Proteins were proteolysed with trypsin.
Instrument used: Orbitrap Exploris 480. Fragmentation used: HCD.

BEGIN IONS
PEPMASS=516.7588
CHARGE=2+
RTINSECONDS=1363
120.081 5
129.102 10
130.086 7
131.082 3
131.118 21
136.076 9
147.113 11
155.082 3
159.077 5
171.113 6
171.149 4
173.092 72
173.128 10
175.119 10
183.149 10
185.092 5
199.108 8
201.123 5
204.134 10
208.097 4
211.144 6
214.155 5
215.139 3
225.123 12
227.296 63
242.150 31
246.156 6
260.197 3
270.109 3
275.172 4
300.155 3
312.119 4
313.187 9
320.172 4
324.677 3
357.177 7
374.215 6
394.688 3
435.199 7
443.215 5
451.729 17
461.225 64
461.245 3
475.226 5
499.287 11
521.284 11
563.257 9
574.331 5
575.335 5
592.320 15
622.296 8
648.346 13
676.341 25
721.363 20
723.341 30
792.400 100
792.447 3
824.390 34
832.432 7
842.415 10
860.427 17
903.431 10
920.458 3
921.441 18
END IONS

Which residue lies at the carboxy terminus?
G, glycine.

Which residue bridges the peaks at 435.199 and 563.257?
A residue mass of 128.059, that of glutamine (Q), matches the observed gap of 128.058.

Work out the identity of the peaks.
y2: 173.092
y4: 357.177
b2: 320.172
b3: 435.199
b4: 563.257
b5: 676.341
b7: 860.427
y2-18: 155.082
b7-18: 842.415
a5: 648.346
a7: 832.432
imm. Y: 136.076

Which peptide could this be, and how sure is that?
YRDQIPSPG [0.98]

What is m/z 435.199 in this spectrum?
At m/z 435.199 the ion is b3, which denotes the first 3 residues (YRD), charge 1+.

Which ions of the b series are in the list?
b2, b3, b4, b5 and b7.

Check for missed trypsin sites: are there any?
Missed cleavage count: 1; located after R2.